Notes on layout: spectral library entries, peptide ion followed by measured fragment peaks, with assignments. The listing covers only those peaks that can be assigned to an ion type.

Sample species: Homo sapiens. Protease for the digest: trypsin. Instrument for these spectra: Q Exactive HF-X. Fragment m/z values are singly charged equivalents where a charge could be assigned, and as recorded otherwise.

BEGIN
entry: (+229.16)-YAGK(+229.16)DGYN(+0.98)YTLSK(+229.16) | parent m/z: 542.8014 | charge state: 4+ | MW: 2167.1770
mz	I	ion
136.076	49	Y immonium
230.170	39	tag ion
376.276	42	y1
393.234	7	b1
463.308	97	y2
576.393	22	y3
677.440	13	y4
878.550	7	b4
993.577	37	b5
1050.601	32	b6
1185.669	34	a7
1213.665	30	b7
1328.691	100	b8
1463.760	9	a9
1491.755	29	b9
1574.789	19	b10-H2O
END
Certainty: 0.99